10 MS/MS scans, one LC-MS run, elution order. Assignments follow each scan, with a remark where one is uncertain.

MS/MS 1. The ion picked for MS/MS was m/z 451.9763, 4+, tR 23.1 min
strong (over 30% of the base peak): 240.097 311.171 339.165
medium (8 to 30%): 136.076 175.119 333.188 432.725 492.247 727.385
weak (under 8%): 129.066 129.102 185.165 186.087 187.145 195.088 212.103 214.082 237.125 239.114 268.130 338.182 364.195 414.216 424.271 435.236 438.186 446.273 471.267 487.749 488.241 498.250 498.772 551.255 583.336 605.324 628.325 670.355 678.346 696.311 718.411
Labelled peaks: 432.73 = y8 2+, 333.19 = y3, 136.08 = imm Y, 492.25 = int. TYVQ, 175.12 = y1, 727.39 = y7, 446.27 = y4, 488.24 = y9-NH3 2+, 214.08 = b2, 186.09 = a2, 338.18 = int. VHT, 364.20 = y7 2+, 498.25 = y13 3+, 670.36 = y6, 678.35 = y12 2+, 696.31 = b6-H2O, 487.75 = y9-H2O 2+, 551.26 = b5, 583.34 = y5
Proposed sequence: (fo)-NAVHTYVQHGSHLSAR
ID confidence: 0.85
Alternatives: another sequence or form (prob. 0.15)
Modifications: formylation on the N-terminus | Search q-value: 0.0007 | Protein: Catalase (CAT, P00432) | Precursor neutral mass: 1803.876 Da

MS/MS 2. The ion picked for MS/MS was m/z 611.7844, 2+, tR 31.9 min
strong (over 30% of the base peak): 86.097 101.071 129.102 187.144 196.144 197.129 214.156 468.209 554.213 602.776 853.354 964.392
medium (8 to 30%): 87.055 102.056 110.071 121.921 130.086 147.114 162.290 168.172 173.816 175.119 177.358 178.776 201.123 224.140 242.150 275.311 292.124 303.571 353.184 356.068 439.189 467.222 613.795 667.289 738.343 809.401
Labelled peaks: 86.10 = imm L/I, 602.78 = prec-H2O 2+, 214.16 = a2, 129.10 = y1-H2O, 853.35 = y7, 101.07 = a1, 554.21 = y4, 964.39 = y8-NH3, 468.21 = b4-NH3, 439.19 = y3, 667.29 = y5, 353.18 = b3-NH3, 224.14 = b2-H2O, 467.22 = b4-H2O, 242.15 = b2, 738.34 = y6, 147.11 = y1, 130.09 = y1-NH3, 102.06 = imm E
Proposed sequence: QIQDAIDM(diox)EK
ID confidence: 0.90
Alternatives: none
Modifications: dioxidation on M8 | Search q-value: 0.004 | Precursor neutral mass: 1221.554 Da

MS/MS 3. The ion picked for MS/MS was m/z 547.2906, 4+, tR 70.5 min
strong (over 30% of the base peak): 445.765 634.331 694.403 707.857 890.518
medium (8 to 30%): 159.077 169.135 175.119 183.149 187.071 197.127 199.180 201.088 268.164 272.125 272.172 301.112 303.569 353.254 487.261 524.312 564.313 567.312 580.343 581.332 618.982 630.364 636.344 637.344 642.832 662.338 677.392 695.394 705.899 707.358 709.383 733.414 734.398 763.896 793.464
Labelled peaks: 445.77 = y7 2+, 890.52 = y7, 694.40 = y5, 169.14 = int. VP-CO, 581.33 = y10 2+, 268.16 = int. PLG, 636.34 = y11-H2O 2+, 187.07 = b2, 175.12 = y1, 580.34 = int. PLGLQA, 301.11 = int. QDG, 567.31 = b6, 272.17 = y2, 159.08 = a2, 201.09 = int. AE, 793.46 = y6, 272.13 = int. DGV, 197.13 = int. VP
Proposed sequence: ADPLGLQAEQDGVPVFKFPR via the M+2 peak
ID confidence: 0.70
Alternatives: ADPLGLQAEQ(deam)DGVPVFKFPR via the M+1 peak (prob. 0.10); ADPLGLQ(deam)AEQDGVPVFKFPR via the M+1 peak (prob. 0.10)
Deamidation and a 13C precursor both add about 1 Da.
Protein: 10-formyltetrahydrofolate dehydrogenase (ALDH1L1, E1BMG9) | Precursor neutral mass: 2185.133 Da (M+2 peak)

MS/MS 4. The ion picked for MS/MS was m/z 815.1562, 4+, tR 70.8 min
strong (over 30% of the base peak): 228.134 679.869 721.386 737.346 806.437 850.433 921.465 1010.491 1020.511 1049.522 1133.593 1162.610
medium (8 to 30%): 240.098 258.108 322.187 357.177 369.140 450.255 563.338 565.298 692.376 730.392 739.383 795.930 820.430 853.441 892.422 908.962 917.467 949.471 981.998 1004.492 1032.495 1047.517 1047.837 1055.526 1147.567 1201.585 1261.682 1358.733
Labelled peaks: 228.13 = b2, 1020.51 = y8, 1133.59 = y9, 1010.49 = y24 3+, 949.47 = y7, 853.44 = y14 2+, 563.34 = y4, 795.93 = y13 2+, 820.43 = y6, 739.38 = y12 2+, 1201.59 = y19 2+, 917.47 = y15 2+, 692.38 = y5, 1261.68 = y10, 258.11 = int. QE, 908.96 = y15-NH3 2+, 1055.53 = y17 2+, 240.10 = int. QE-H2O, 357.18 = b3, 730.39 = y12-H2O 2+, 982.00 = y16 2+, 1147.57 = b9, 322.19 = y2
Proposed sequence: VQEQELKYEFEQDLSEKLAEQELQFR via the M+1 peak
ID confidence: 0.99
Alternatives: none
Modifications: none | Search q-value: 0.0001 | Protein: MICOS complex subunit MIC60 (IMMT, F1MXX0) | Precursor neutral mass: 3256.596 Da (M+1 peak)

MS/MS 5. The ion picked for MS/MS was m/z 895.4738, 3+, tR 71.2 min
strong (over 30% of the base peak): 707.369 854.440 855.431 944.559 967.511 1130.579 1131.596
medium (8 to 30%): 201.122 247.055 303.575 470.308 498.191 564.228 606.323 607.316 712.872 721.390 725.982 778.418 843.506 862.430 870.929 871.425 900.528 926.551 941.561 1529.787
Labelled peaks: 854.44 = y8, 944.56 = b8, 1130.58 = y10, 967.51 = y9, 707.37 = y7, 871.43 = y16 2+ isotope, 606.32 = y6, 870.93 = y16 2+, 926.55 = b8-H2O, 470.31 = b4, 862.43 = y16-NH3 2+, 843.51 = b7, 498.19 = int. PNNN(deam)G, 1529.79 = y14, 721.39 = b13 2+, 712.87 = b13-NH3 2+, 201.12 = b2
Proposed sequence: VTLRPYLTPNNN(deam)GLYIFTGSSTVR
ID confidence: 0.65
Alternatives: VTLRPYLTPNN(deam)NGLYIFTGSSTVR (prob. 0.10); VTLRPYLTPN(deam)NNGLYIFTGSSTVR (prob. 0.10)
Positional isomers that this scan does not fully resolve.
Protein: Aminopeptidase N (ANPEP, P79098) | Precursor neutral mass: 2683.400 Da

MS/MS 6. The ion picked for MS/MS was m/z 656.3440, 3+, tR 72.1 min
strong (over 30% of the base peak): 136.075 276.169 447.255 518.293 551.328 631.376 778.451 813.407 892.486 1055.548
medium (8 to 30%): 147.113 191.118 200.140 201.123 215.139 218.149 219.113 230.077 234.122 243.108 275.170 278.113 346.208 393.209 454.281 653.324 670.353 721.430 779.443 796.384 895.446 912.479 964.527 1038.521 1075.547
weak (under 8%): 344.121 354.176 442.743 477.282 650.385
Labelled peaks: 518.29 = y6, 136.08 = imm Y, 631.38 = y7, 892.49 = y9, 778.45 = y8, 1055.55 = y10, 447.26 = y5, 813.41 = b7, 912.48 = b8, 278.11 = int. YN, 670.35 = b6, 346.21 = y4, 275.17 = y3, 1075.55 = b9, 147.11 = y1, 200.14 = b2, 653.32 = b6-NH3, 1038.52 = y10-NH3, 895.45 = b8-NH3, 796.38 = b7-NH3, 201.12 = y2-NH3, 243.11 = int. NQ, 218.15 = y2
Proposed sequence: AKDINQE(me)VYNFLATAGAK
ID confidence: 0.90
Alternatives: none
Modifications: methylation on E7 | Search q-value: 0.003 | Protein: Aconitate hydratase, mitochondrial (ACO2, P20004) | Precursor neutral mass: 1966.010 Da

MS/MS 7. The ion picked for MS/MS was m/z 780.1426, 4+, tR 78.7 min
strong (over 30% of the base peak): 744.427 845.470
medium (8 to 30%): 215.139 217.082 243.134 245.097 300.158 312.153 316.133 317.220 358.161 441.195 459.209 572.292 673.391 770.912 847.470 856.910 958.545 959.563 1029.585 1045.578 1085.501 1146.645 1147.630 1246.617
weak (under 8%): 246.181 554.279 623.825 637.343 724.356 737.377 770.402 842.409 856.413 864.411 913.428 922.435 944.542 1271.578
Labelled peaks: 845.47 = y8, 744.43 = y7, 215.14 = a2, 673.39 = y6, 243.13 = b2, 245.10 = int. PM(ox), 459.21 = b4, 572.29 = b5, 958.55 = y9, 1029.59 = y10, 358.16 = b3, 316.13 = int. PM(ox)A, 441.20 = b4-H2O, 217.08 = int. DT, 317.22 = y3, 246.18 = y2, 554.28 = b5-H2O, 637.34 = y12 2+
Proposed sequence: LEDTLWTGLTDTHVQMPM(ox)AITAENLAVK via the M+3 peak
ID confidence: 0.50
Alternatives: LEDTLWTGLTDTHVQ(deam)MPM(ox)AITAENLAVK via the M+2 peak (prob. 0.30); LEDTLWTGLTDTHVQM(ox)PMAITAENLAVK via the M+3 peak (prob. 0.05)
Protein: 3-ketoacyl-CoA thiolase, mitochondrial (ACAA2, Q3T0R7) | Precursor neutral mass: 3116.541 Da (M+3 peak)

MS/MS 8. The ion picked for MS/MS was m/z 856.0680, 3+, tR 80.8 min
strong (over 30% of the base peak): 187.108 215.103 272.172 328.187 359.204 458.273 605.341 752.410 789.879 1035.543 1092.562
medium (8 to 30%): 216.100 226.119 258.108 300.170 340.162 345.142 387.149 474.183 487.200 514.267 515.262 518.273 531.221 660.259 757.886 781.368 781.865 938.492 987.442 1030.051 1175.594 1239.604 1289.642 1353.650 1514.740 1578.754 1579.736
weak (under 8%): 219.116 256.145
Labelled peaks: 359.20 = y3, 215.10 = b2, 1092.56 = y9, 605.34 = y5, 789.88 = y13 2+, 328.19 = b3, 187.11 = a2, 272.17 = y2, 1035.54 = y8, 752.41 = y6, 458.27 = y4, 514.27 = b4, 1578.75 = y13, 226.12 = int. PQ, 1353.65 = y11, 340.16 = int. PQN, 757.89 = y13-CH4SO 2+, 518.27 = y8 2+, 781.87 = y13-NH3 2+ isotope, 1289.64 = y11-CH4SO, 216.10 = int. SQ, 345.14 = int. SQE, 1239.60 = y10, 938.49 = y7, 487.20 = int. PQNM(ox), 474.18 = int. SQEE, 531.22 = int. WSQE, 300.17 = int. IW, 781.37 = y13-NH3 2+, 1175.59 = y10-CH4SO, 387.15 = int. QEE, 515.26 = int. IWSQ, 258.11 = int. QE, 987.44 = b8
Proposed sequence: DVIWSQEEPQNM(ox)GPWFFVSPR via the M+1 peak
ID confidence: 0.99
Alternatives: none
Modifications: oxidation on M12 | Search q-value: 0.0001 | Protein: 2-oxoadipate dehydrogenase complex component E1 (DHTKD1, A0A3Q1M6S6) | Precursor neutral mass: 2565.182 Da (M+1 peak)

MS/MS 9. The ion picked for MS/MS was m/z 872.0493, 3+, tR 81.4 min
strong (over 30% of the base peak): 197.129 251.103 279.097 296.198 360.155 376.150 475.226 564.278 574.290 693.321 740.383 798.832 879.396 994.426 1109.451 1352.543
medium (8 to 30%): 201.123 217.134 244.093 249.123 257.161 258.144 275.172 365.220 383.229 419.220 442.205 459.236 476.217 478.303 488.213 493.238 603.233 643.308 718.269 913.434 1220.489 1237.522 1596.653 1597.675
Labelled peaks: -
Proposed sequence: no confident match
Precursor neutral mass: 2613.126 Da

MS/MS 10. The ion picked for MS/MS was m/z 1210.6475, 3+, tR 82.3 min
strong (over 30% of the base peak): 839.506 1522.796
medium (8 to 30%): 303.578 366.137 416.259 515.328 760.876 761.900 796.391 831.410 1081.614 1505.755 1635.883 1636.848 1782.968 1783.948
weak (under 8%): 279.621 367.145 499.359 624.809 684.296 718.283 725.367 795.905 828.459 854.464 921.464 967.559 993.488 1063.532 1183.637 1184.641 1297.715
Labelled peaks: 1522.80 = y13, 839.51 = y7, 761.90 = y13 2+, 416.26 = y3, 1505.76 = y13-NH3, 1782.97 = y15, 515.33 = y4, 1635.88 = y14, 1081.61 = y9, 684.30 = int. PENTNQ, 967.56 = y8, 1063.53 = b10, 921.46 = b8
Proposed sequence: MSQYANLLAAQGSIAAALAFLPENTNQPNIVQLR via the M+2 peak
ID confidence: 0.85
Alternatives: another sequence or form (prob. 0.15)
Modifications: none | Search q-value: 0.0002 | Protein: Protein transport protein Sec31A (SEC31A, A0AAA9SZZ0) | Precursor neutral mass: 3628.921 Da (M+2 peak)

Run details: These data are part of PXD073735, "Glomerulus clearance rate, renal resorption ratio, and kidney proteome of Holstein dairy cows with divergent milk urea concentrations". Derived from Bos taurus. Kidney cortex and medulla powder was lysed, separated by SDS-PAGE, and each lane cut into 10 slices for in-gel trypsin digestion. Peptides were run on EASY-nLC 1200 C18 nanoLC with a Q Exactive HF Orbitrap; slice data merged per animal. Conditions of this sample: strain: German Holstein; material: kidney cortex and medulla; medium: total mixed ration, 15% crude protein. Digested with trypsin. What were the spectra measured on? Q Exactive HF.